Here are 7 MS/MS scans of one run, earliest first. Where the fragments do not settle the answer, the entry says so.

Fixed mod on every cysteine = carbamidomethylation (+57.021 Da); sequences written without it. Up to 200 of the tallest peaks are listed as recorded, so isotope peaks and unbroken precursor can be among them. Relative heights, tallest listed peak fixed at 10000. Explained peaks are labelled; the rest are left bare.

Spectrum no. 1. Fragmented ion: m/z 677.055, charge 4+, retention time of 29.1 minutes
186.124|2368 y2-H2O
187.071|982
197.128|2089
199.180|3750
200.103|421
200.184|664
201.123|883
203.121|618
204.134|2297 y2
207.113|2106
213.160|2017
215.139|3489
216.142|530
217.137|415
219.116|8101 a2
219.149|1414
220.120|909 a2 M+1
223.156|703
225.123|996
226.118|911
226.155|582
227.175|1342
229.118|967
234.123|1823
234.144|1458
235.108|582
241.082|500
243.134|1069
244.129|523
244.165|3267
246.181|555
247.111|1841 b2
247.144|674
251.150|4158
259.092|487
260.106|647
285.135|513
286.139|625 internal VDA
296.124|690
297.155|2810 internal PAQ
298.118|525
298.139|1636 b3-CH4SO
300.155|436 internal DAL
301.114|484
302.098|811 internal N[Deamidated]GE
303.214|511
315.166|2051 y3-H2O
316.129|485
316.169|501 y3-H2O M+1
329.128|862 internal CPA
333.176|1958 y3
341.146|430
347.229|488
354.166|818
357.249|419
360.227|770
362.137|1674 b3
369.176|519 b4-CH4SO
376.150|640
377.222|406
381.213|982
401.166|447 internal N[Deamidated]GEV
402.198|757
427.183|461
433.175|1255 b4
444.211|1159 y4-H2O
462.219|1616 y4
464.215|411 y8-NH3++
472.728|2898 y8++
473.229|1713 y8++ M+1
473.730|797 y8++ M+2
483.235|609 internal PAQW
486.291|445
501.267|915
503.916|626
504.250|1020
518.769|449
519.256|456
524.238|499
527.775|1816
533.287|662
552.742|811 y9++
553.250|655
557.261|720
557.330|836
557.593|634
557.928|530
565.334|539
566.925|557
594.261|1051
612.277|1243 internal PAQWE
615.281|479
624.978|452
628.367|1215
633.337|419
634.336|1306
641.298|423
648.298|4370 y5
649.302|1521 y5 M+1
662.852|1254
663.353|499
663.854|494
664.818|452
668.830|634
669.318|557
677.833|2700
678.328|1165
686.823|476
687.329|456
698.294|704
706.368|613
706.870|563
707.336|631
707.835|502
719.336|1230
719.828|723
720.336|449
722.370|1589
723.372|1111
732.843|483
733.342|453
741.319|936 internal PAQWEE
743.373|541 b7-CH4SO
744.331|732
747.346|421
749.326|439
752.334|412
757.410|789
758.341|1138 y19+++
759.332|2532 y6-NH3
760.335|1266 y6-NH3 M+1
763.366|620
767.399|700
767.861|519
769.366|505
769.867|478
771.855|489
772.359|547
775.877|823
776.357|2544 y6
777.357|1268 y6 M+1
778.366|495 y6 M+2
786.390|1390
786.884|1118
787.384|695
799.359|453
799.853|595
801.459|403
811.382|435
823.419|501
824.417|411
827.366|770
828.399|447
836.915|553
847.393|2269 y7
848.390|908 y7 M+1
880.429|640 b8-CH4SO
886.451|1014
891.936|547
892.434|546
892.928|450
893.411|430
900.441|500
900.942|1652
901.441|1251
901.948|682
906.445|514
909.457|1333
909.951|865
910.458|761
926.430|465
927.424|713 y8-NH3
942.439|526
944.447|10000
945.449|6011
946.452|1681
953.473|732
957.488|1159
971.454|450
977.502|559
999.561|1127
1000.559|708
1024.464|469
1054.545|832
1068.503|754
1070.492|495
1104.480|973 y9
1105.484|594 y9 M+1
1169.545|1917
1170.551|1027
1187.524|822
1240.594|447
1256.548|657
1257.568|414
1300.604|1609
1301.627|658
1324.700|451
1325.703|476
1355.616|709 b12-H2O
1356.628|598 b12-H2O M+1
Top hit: M[Oxidation]VDALNFHEKN[Deamidated]GEVCPAQWEEGK (75%); else M[Oxidation]VDALN[Deamidated]FHEKNGEVCPAQWEEGK (15%)

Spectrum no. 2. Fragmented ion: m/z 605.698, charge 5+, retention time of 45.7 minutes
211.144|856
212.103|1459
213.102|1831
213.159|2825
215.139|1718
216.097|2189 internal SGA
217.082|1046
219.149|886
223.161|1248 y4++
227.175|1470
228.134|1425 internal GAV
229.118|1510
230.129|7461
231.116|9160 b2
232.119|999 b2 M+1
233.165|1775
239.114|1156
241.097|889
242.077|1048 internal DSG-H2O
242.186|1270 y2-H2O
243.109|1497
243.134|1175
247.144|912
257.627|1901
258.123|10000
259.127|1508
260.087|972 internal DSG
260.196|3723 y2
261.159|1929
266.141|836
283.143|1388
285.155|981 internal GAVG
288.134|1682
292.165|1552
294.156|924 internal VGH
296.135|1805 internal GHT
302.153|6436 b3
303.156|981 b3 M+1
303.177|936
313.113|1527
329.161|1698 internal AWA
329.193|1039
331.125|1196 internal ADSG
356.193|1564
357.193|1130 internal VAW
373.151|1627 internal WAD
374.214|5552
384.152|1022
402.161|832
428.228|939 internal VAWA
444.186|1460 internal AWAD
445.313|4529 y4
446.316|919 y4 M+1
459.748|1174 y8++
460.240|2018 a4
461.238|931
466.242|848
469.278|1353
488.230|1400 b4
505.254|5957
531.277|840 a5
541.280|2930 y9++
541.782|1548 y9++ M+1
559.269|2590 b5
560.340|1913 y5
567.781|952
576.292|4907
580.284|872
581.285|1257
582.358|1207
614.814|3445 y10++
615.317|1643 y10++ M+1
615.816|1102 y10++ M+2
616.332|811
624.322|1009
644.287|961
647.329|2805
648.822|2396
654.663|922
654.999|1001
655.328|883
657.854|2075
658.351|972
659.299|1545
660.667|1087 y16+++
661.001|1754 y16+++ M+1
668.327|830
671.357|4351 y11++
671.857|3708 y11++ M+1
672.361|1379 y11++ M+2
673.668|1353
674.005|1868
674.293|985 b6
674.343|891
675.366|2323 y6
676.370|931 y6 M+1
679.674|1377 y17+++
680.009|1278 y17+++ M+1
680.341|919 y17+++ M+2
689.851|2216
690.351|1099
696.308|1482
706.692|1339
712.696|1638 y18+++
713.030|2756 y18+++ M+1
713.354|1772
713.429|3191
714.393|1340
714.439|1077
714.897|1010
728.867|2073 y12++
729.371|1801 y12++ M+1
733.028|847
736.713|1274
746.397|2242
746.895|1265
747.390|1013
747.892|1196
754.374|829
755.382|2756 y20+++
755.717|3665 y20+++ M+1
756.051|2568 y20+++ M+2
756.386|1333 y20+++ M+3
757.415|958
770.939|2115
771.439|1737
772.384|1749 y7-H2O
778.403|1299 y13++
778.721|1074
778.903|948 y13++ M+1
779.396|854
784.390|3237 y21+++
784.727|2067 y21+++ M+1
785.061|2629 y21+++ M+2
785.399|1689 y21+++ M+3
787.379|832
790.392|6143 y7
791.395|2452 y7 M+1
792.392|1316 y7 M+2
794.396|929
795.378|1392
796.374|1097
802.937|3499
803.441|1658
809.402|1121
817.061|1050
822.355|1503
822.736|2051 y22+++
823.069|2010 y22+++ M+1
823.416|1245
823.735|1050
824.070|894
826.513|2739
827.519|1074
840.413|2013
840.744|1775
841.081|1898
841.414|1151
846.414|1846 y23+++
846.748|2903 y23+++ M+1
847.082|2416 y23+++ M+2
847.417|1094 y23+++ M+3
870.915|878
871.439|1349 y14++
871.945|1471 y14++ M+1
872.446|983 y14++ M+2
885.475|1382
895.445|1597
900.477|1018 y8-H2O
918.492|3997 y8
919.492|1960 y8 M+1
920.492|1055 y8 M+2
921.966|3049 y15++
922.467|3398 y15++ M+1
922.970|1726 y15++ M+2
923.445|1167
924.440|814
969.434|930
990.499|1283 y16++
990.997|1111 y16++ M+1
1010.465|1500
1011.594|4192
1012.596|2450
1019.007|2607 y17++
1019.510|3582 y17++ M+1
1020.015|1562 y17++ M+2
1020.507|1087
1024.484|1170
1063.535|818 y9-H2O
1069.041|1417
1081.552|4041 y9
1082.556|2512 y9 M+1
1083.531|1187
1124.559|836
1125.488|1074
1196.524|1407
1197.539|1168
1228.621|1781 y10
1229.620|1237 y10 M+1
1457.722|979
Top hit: MVAWADSGAVGHTWVDLFYKDDN[Deamidated]GKIK (99%)
Formula: C138H202N34O41S
Monoisotopic mass: 3023.4487 Da

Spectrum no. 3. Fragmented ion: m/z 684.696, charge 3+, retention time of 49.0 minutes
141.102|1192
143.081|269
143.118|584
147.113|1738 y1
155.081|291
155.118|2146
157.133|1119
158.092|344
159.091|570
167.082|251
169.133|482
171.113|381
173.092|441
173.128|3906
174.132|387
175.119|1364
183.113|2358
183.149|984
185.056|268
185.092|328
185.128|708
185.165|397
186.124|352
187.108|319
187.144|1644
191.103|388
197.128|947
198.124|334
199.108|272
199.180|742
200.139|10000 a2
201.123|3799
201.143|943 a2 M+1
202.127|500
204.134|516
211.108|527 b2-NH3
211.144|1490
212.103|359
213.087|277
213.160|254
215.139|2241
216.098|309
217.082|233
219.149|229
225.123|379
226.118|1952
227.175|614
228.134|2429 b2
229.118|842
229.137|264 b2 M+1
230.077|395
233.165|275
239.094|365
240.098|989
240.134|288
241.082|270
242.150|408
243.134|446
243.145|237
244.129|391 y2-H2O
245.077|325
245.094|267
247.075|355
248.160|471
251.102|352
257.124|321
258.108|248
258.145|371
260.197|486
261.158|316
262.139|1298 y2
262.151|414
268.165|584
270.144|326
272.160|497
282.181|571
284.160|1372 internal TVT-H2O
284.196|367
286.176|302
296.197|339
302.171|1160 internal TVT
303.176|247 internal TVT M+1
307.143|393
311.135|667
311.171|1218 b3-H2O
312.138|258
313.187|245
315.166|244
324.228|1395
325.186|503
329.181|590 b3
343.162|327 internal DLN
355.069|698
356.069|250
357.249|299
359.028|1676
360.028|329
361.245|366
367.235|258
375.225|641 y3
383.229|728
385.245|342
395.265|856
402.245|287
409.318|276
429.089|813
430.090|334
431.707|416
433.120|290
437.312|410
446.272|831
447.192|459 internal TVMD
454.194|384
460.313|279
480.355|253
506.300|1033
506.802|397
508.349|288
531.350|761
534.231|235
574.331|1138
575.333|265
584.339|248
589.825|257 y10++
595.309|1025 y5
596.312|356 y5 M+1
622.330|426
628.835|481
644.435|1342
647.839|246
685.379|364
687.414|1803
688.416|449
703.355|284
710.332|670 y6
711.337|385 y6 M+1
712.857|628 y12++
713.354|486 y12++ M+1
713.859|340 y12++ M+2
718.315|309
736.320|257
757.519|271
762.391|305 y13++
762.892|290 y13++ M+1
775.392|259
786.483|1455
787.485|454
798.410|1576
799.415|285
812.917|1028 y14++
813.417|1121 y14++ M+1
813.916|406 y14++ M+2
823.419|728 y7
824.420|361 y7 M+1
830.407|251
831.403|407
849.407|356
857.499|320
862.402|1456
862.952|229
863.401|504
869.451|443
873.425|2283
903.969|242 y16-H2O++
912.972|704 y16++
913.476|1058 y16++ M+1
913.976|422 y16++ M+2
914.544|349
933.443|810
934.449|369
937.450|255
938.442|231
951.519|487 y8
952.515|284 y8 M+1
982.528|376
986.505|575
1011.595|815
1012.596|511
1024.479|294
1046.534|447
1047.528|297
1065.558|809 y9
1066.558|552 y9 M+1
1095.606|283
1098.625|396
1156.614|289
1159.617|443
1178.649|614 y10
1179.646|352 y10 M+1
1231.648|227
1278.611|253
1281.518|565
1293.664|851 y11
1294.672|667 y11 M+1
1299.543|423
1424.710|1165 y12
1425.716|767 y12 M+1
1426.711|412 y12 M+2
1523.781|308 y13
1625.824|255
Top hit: NITVTVMDLNKLN[Deamidated]GYLDK (99%)
Formula: C90H150N22O30S
Monoisotopic mass: 2051.0609 Da

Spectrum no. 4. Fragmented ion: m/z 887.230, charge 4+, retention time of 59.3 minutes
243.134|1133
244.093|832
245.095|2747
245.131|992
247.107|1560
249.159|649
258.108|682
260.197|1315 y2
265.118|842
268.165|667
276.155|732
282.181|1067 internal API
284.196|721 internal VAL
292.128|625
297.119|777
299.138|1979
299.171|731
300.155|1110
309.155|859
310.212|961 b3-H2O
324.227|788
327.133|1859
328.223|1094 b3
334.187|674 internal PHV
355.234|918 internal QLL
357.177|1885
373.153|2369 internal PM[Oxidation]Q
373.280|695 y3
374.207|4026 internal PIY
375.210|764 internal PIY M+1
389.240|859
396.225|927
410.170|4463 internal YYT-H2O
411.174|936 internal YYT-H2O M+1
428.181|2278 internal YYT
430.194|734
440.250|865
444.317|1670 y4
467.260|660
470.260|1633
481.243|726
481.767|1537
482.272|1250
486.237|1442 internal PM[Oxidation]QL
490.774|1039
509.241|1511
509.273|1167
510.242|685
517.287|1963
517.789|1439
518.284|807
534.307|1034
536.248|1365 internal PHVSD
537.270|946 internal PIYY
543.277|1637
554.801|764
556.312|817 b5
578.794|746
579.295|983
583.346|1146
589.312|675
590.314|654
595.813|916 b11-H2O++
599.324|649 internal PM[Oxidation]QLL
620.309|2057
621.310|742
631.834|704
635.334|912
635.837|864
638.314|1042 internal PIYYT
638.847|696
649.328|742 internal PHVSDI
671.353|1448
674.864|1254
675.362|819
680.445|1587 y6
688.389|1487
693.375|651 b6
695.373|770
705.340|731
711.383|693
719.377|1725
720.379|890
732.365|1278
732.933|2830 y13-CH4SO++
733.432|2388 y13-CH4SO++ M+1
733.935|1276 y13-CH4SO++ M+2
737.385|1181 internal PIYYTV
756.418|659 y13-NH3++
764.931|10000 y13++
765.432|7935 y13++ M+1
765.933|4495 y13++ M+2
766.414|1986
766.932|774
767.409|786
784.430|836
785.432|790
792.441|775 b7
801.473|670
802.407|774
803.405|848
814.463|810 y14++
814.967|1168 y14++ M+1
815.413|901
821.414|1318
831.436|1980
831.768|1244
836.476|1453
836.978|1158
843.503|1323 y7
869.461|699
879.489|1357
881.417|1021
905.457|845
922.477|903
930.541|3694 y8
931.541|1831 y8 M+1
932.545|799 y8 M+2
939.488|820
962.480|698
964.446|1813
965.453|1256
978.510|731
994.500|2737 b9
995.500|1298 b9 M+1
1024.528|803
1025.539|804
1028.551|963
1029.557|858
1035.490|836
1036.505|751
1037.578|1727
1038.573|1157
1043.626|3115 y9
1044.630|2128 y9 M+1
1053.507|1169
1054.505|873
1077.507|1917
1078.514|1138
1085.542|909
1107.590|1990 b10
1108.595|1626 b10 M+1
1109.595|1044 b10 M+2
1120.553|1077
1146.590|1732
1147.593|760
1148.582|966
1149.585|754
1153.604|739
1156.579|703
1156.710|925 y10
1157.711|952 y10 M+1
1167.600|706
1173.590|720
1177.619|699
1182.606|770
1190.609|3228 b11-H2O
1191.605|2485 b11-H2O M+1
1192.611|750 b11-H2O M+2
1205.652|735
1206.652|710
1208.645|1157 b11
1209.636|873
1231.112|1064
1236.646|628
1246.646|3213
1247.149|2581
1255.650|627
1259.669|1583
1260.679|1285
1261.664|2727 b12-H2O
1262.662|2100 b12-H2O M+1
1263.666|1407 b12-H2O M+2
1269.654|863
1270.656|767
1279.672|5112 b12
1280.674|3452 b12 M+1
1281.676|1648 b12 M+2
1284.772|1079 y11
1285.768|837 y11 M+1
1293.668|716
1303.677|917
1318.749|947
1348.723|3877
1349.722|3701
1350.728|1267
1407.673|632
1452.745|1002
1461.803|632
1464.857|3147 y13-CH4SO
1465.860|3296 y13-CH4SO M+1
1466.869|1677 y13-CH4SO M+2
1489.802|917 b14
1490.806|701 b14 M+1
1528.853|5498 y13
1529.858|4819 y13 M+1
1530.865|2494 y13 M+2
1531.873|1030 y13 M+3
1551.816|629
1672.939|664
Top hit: IITMPHVSDITAPIYYTVPM[Oxidation]QLLSYHVALIK with an M+2 precursor (99%)
Formula: C166H263N37O44S2
Monoisotopic mass: 3542.8921 Da

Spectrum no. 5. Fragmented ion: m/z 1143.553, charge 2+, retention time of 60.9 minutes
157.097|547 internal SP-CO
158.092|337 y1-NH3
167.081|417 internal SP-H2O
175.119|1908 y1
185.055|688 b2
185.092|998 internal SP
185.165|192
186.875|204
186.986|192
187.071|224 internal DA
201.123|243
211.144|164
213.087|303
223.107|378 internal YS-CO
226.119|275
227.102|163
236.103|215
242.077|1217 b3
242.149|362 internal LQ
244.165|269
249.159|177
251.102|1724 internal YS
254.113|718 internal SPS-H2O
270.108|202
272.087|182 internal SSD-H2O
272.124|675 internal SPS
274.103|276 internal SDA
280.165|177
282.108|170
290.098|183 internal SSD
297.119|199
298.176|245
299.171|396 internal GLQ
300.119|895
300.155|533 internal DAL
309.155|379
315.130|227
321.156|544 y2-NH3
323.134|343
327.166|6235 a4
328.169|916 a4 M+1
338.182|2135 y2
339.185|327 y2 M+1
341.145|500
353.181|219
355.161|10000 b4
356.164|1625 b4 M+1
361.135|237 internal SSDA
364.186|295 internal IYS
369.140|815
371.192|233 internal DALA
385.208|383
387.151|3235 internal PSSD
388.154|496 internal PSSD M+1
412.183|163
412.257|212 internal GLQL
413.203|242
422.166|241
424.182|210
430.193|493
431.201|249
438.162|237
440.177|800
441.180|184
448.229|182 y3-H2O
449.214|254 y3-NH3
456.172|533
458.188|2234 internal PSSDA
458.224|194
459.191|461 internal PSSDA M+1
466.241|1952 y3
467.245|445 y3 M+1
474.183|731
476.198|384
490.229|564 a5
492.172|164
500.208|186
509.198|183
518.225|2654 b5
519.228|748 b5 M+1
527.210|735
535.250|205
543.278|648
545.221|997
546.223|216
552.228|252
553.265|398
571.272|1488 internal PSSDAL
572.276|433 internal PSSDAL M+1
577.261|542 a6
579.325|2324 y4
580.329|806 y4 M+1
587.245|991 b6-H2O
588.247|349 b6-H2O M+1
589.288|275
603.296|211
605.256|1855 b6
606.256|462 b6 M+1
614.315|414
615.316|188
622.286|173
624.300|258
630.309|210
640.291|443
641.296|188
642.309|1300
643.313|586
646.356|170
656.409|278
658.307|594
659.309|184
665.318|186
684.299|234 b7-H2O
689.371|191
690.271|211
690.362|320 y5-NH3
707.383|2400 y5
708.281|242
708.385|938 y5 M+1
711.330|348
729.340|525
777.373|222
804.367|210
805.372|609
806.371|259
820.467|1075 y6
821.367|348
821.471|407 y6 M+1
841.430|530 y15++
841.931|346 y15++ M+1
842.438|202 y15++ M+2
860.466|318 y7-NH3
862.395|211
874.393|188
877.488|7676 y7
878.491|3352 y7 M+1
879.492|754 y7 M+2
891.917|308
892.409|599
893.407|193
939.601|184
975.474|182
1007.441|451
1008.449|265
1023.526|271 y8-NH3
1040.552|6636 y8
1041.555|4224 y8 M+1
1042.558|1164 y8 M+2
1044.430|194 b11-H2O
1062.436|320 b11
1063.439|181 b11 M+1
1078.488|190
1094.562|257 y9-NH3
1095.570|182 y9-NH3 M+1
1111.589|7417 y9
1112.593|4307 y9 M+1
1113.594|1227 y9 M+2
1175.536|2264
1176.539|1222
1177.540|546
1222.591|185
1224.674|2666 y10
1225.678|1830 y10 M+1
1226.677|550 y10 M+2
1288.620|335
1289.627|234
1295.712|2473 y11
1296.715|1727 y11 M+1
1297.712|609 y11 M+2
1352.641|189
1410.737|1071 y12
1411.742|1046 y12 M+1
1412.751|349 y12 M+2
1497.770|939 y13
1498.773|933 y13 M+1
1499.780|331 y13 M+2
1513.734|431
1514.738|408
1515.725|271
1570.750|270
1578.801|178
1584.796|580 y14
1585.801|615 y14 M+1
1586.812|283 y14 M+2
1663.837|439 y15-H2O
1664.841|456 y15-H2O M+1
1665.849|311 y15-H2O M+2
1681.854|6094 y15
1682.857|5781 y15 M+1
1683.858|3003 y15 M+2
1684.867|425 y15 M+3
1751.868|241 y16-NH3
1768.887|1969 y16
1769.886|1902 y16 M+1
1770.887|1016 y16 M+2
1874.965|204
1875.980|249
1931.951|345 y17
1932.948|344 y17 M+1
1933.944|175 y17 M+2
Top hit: SN[Ammonia-loss]GIYSPSSDALAYGLQLQYR (75%)

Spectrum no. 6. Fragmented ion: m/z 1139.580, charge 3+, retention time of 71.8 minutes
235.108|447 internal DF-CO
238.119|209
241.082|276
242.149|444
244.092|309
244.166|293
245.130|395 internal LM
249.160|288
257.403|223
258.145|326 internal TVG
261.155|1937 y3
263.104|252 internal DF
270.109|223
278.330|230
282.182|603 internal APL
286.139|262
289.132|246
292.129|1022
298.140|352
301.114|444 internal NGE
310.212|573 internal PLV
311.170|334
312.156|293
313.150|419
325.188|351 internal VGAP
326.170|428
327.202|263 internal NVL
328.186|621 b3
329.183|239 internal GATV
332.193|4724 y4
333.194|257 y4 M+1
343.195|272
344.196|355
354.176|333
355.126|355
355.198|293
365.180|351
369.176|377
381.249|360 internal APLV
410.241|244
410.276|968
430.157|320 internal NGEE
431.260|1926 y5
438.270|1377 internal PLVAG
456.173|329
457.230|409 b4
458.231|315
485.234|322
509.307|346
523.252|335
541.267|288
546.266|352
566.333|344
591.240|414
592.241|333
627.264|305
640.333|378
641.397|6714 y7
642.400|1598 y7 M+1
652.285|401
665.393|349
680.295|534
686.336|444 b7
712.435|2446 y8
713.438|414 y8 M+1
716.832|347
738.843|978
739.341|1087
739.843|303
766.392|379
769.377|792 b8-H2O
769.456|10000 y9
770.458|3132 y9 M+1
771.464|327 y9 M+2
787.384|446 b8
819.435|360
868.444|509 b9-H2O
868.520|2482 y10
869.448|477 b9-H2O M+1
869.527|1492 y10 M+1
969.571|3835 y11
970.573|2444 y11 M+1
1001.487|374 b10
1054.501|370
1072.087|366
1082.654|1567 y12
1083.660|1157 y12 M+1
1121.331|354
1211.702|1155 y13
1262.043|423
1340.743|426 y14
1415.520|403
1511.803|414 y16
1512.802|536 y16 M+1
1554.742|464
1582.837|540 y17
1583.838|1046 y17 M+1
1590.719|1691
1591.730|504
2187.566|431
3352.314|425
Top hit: LDVETGATVDFDNVLMIANGEEITVGAPLVAGGK with an M+1 precursor (65%); else LDVETGATVDFDNVLMIAN[Deamidated]GEEITVGAPLVAGGK (15%); else LDVETGATVDFDN[Deamidated]VLMIANGEEITVGAPLVAGGK (15%)

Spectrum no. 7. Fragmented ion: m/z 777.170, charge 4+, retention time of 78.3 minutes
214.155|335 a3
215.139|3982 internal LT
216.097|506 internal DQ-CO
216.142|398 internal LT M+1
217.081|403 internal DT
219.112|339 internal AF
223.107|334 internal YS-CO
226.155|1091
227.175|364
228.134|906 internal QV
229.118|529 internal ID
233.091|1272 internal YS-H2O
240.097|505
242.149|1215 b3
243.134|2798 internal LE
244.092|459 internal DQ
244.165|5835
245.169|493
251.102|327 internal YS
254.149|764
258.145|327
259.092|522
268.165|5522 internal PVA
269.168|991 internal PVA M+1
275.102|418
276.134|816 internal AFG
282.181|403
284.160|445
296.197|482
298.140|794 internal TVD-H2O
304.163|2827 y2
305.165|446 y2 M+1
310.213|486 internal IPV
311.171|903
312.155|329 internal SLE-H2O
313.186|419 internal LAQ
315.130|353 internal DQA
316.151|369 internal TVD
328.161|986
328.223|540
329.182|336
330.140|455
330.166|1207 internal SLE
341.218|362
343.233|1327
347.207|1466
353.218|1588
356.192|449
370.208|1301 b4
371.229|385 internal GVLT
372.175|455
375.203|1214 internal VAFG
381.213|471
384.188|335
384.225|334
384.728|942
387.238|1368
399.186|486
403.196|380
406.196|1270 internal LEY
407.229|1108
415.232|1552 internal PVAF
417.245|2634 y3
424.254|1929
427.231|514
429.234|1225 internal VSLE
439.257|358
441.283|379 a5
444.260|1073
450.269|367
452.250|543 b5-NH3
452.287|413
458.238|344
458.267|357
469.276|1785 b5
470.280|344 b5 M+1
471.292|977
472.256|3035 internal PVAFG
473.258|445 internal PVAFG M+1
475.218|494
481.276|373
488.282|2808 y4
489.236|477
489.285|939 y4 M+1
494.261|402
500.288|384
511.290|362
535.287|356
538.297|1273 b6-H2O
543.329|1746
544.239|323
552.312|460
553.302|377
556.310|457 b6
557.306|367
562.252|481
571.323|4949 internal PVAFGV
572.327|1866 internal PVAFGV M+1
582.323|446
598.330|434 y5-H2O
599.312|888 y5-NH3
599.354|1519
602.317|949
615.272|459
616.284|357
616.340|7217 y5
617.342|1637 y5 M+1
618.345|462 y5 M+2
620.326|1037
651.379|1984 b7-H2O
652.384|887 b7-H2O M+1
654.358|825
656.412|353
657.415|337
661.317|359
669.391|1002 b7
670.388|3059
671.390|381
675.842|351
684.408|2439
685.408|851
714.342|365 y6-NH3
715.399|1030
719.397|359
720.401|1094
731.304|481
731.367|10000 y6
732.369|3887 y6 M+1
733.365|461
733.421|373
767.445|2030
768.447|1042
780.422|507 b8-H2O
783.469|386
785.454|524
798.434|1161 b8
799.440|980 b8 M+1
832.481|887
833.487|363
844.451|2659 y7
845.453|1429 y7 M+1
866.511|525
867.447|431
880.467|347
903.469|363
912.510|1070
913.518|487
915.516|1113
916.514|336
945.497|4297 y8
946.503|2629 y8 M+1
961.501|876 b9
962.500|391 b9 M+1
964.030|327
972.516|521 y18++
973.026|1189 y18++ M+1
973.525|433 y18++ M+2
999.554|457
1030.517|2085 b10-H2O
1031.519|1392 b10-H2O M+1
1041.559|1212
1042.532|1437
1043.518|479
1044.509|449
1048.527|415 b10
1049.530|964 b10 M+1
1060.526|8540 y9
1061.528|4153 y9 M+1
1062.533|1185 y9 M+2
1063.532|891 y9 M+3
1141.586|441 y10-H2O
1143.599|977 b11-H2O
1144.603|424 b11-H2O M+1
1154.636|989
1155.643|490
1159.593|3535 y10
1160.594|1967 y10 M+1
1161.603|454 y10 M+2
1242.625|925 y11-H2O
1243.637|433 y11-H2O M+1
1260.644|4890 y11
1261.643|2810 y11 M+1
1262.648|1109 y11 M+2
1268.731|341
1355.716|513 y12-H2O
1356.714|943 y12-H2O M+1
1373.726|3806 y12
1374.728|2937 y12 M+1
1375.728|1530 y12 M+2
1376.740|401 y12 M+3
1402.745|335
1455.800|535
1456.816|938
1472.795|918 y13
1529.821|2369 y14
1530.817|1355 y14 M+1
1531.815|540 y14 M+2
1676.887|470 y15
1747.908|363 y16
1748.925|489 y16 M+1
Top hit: GLAQVSLEYSIPVAFGVLTVDTIDQAIER with an M+1 precursor (99%)
Formula: C140H226N34O45
Monoisotopic mass: 3103.6441 Da

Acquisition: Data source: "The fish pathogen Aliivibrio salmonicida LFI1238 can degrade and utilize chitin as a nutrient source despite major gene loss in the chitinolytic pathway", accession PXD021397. The origin of the sample is Aliivibrio salmonicida LFI1238. Sample details: strain: LFI1238; medium: minimal medium with 1% beta-chitin as sole carbon source; time: mid-exponential phase. Protein digestion was performed with trypsin. The instrument in this experiment was Q Exactive; ions were fragmented by HCD.